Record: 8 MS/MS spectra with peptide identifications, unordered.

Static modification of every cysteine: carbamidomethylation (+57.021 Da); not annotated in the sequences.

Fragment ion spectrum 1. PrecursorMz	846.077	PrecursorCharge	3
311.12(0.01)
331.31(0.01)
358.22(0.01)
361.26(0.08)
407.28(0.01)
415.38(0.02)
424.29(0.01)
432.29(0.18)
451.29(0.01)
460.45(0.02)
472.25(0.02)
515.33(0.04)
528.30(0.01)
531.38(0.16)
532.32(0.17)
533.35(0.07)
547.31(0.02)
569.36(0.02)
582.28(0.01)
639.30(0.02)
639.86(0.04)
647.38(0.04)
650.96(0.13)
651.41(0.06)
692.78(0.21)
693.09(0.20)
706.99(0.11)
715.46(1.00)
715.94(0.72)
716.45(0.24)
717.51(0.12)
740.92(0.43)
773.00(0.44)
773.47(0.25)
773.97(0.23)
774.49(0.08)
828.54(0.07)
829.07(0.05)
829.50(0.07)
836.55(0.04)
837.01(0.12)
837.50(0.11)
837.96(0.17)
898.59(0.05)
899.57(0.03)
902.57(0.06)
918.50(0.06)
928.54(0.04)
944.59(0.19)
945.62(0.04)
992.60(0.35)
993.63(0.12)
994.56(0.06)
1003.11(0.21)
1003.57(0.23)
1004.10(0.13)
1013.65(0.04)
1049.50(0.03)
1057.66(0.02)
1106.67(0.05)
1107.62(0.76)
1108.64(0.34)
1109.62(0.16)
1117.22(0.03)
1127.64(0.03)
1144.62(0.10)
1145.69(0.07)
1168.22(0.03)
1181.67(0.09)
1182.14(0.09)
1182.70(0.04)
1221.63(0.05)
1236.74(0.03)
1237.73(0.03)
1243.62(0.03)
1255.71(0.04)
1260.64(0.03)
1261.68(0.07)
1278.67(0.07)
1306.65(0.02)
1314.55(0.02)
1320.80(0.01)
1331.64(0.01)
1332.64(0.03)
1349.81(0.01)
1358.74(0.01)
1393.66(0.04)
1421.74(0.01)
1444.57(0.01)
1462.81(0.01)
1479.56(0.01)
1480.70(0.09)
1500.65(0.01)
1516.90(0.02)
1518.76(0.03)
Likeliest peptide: MITDRFLDDERSLPSVEPMER (confidence 99%)
Calculated mass: 2535.2098 Da
Matched intensity: 44%
Peak identities: 532.32 = y4, 944.59 = y8, 1057.66 = y9, 1144.62 = y10, 650.96 = y11++, 715.46 = y12++, 773.00 = y13++, 692.78 = y17+++, 992.60 = b8, 1107.62 = b9, 1236.74 = b10, 1003.11 = b17++, 1117.22 = b19++, 1181.67 = b20++, 515.33 = y4-NH3, 1127.64 = y10-NH3, 533.35 = y4 13C, 945.62 = y8 13C, 993.63 = b8 13C, 1108.64 = b9 13C, 1145.69 = y10 13C

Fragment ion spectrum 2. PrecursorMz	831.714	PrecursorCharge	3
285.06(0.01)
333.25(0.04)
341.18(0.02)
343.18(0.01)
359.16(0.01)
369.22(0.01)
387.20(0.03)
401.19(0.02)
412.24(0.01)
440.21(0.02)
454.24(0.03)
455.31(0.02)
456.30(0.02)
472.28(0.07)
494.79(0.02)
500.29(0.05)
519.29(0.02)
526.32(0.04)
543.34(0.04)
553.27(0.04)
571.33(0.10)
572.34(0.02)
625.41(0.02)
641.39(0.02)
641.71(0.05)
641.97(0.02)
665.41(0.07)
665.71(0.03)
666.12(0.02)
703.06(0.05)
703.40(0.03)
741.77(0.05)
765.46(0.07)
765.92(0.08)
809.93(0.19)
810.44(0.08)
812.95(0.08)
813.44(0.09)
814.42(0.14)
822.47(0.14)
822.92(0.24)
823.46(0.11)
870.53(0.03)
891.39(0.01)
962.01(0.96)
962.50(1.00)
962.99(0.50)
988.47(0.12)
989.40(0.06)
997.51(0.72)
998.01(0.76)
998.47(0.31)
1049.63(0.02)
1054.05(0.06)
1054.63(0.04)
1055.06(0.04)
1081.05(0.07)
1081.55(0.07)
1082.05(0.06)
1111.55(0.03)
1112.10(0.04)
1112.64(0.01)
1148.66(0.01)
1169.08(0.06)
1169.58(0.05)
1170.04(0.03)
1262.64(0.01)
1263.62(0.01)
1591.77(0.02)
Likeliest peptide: GVDDIAPSDTLFHHPDAGEADTGR (confidence 90%)
Calculated mass: 2492.1204 Da
Matched intensity: 35%
Peak identities: 333.25 = y3, 519.29 = y5, 891.39 = y9, 988.47 = y10, 494.79 = y10++, 1262.64 = y12, 962.01 = y18++, 997.51 = y19++, 665.41 = y19+++, 1054.05 = y20++, 1111.55 = y21++, 1169.08 = y22++, 387.20 = b4, 500.29 = b5, 571.33 = b6, 1081.05 = b21++, 553.27 = b6-H2O, 472.28 = a5, 572.34 = b6 13C, 989.40 = y10 13C

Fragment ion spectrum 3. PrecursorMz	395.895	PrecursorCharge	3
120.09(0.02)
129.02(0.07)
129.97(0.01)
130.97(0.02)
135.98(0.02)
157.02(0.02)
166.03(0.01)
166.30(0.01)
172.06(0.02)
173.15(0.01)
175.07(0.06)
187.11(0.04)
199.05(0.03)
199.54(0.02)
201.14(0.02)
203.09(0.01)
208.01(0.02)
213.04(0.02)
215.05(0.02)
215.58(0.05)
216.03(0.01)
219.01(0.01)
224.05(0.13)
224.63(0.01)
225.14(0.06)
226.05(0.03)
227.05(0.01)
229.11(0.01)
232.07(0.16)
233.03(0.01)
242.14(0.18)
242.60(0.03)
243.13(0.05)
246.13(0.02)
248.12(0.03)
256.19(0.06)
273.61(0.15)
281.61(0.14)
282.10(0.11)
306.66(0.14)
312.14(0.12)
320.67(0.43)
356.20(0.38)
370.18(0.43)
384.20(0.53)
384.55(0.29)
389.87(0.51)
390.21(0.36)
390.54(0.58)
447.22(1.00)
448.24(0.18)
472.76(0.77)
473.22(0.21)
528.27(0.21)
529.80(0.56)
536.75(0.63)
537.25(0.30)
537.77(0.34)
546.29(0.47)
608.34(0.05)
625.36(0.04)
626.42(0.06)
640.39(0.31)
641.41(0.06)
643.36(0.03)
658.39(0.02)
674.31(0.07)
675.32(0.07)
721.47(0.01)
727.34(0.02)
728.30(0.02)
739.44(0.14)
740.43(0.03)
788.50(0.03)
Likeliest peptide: LQRLEVSQGR (confidence 99%)
Calculated mass: 1184.6626 Da
Matched intensity: 53%
Peak identities: 175.07 = y1, 232.07 = y2, 447.22 = y4, 546.29 = y5, 273.61 = y5++, 788.50 = y7, 472.76 = y8++, 536.75 = y9++, 242.14 = b2, 256.19 = b4++, 640.39 = b5, 320.67 = b5++, 739.44 = b6, 224.05 = b2-H2O or y4++, 312.14 = b5-NH3++ or b5-H2O++, 370.18 = b6++ or a3, 389.87 = precursor-H2O+++, 448.24 = y4 13C, 641.41 = b5 13C, 740.43 = b6 13C

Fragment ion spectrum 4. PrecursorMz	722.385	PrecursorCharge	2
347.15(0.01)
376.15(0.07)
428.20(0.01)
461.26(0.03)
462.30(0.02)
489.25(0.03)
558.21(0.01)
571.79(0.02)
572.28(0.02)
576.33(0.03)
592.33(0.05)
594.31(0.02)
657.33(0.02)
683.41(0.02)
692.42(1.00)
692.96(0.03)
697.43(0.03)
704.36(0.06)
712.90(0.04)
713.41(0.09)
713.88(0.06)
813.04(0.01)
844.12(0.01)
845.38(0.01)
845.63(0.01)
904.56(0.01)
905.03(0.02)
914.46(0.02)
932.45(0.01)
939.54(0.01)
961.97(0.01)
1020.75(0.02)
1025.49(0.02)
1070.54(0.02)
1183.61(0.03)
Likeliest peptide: [Acetyl]-SDKIPMTVVGAQR (confidence 90%)
Calculated mass: 1442.7551 Da
Matched intensity: 4%
Peak identities: 914.46 = b8, 1070.54 = b10, 697.43 = b6-NH3

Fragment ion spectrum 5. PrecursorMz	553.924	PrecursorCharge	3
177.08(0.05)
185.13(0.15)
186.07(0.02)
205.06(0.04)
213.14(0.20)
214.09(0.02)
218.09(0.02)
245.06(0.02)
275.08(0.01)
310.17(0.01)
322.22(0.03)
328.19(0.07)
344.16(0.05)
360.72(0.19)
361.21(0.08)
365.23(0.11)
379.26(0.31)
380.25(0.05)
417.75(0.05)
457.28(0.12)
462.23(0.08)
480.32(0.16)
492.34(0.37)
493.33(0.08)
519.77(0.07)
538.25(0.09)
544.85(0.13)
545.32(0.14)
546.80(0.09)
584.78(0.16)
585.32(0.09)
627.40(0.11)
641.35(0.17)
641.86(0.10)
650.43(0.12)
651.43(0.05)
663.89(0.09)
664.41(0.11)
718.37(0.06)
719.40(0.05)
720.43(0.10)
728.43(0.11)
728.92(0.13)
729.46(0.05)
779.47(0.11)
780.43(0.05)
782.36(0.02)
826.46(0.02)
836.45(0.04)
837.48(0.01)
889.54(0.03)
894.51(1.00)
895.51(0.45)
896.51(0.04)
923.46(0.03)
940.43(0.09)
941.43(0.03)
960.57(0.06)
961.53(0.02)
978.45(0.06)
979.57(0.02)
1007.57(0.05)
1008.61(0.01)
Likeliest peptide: GFEPHEENPMLGFR (confidence 99%)
Calculated mass: 1658.7511 Da
Matched intensity: 31%
Peak identities: 322.22 = y2, 379.26 = y3, 492.34 = y4, 720.43 = y6, 360.72 = y6++, 417.75 = y7++, 546.80 = y9++, 663.89 = y11++, 728.43 = y12++, 205.06 = b2, 826.46 = b7, 940.43 = b8, 584.78 = b10++, 641.35 = b11++, 177.08 = a2, 380.25 = y3 13C, 493.33 = y4 13C, 941.43 = b8 13C

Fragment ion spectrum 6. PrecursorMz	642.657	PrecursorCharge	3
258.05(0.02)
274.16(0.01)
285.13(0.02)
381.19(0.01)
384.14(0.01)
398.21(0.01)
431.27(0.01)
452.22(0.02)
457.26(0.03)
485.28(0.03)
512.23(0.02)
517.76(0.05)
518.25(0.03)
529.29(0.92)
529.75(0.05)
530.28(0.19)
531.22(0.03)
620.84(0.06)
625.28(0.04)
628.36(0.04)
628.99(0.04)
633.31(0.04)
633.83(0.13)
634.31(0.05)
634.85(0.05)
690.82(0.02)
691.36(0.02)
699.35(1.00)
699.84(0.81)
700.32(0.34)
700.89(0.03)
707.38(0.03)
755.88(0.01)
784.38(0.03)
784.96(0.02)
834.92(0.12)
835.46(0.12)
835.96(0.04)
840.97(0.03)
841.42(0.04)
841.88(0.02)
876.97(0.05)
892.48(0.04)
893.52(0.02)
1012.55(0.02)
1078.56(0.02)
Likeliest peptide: TRGVDYRGEGQGAYGLAR (confidence 99%)
Calculated mass: 1924.9504 Da
Matched intensity: 51%
Peak identities: 707.38 = y7, 835.46 = y8, 892.48 = y9, 1078.56 = y11, 699.35 = y13++, 834.92 = y16++, 529.29 = b5, 517.76 = b9++, 784.38 = b15++, 840.97 = b16++, 633.31 = y6-NH3, 893.52 = y9 13C

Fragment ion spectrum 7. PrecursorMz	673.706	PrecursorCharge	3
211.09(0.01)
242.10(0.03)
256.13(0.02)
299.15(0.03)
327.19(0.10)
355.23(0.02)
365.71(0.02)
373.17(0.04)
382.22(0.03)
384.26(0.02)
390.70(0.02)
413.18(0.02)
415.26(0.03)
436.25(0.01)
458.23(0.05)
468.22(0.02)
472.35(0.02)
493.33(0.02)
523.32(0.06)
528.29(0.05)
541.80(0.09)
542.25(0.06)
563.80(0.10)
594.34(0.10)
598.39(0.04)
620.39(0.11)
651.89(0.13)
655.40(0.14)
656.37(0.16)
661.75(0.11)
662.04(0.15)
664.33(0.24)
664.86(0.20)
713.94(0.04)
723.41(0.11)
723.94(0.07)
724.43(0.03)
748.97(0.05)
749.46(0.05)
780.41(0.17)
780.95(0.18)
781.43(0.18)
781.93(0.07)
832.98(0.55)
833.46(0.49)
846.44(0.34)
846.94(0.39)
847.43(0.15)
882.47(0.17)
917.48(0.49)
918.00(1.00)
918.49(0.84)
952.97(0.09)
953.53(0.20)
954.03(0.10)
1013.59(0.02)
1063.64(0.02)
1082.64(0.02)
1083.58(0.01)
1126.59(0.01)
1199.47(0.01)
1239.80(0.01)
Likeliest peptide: LAGLGGRPQYLLWASTSTK (confidence 99%)
Calculated mass: 2018.0949 Da
Matched intensity: 31%
Peak identities: 436.25 = y4, 523.32 = y5, 594.34 = y6, 780.41 = y7, 832.98 = y15++, 918.00 = y17++, 953.53 = y18++, 242.10 = b3, 355.23 = b4, 1013.59 = b10, 1126.59 = b11, 563.80 = b11++, 1239.80 = b12, 620.39 = b12++, 748.97 = b14++, 327.19 = a4

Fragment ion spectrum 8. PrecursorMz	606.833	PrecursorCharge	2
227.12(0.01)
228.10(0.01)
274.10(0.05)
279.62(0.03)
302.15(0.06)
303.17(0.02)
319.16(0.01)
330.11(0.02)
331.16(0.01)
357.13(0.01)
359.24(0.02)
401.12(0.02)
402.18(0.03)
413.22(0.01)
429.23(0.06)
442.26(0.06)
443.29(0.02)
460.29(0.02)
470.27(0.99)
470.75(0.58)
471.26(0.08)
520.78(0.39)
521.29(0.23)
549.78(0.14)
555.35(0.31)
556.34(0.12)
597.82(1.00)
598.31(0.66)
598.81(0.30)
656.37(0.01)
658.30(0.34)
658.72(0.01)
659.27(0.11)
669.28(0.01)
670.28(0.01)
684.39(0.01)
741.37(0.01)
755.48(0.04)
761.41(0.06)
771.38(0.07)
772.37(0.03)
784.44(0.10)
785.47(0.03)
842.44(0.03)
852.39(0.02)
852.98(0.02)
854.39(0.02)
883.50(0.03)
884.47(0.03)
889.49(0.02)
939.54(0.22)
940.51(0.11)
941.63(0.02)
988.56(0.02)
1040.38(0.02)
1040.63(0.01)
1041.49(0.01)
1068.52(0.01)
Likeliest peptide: TATPPSEGILAR (confidence 99%)
Calculated mass: 1211.6510 Da
Matched intensity: 54%
Peak identities: 359.24 = y3, 658.30 = y6, 842.44 = y8, 939.54 = y9, 470.27 = y9++, 520.78 = y10++, 274.10 = b3, 555.35 = b6, 854.39 = b9, 597.82 = precursor-H2O++, 556.34 = b6 13C, 940.51 = y9 13C

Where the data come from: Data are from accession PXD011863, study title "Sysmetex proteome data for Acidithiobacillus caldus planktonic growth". Organism: Acidithiobacillus caldus. The digestion used trypsin. The instrument used was LTQ Orbitrap Elite. The fragment scans are low resolution (about ±0.5 m/z).